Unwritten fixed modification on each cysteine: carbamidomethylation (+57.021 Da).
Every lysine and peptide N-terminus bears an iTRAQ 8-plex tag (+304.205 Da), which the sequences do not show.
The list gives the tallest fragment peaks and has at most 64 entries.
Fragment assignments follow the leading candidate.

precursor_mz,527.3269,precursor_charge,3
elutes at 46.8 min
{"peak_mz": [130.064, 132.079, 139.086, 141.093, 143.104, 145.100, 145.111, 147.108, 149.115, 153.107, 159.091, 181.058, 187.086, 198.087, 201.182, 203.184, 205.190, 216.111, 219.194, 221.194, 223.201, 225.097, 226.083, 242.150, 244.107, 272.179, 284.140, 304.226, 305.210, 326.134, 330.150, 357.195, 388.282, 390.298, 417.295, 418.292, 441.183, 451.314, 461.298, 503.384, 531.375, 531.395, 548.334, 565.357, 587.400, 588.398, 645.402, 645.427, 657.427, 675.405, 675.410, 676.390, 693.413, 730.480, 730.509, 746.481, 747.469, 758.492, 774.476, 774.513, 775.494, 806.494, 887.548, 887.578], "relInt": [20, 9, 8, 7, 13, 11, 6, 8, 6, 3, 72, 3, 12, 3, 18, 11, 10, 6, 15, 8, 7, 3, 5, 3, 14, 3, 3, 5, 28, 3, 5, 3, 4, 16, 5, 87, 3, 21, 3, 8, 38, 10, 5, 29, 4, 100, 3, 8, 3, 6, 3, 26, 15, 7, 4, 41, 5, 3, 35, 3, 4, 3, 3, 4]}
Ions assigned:
451.314: y1 +K
565.357: y2 +N
693.413: y3 +Q
806.494: y4 +I
418.292: b1 +L
531.375: b2 +L
588.398: b3 +G
774.476: b4 +W
887.548: b5 +I
548.334: y2-17
675.405: y3-18
676.390: y3-17
390.298: a1
503.384: a2
746.481: a4
216.111: internal GW-28
244.107: internal GW
159.091: imm. W
305.210: tag ion
Interpretation: LLGWIQNK
Match confidence: confident
Chemical formula: C60[13C]14H122N18[15N]2O17; Calculated mass: 1578.9707 Da; Measured neutral mass: 1578.959 Da; Order not fixed by the main ion series: none

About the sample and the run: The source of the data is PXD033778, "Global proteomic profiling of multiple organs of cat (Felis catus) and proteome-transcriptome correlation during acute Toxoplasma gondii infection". Sampled organism(s): Felis catus. The sample: time: 7 days post-infection. Protease for the digest: trypsin. Spectra were acquired on TripleTOF 5600.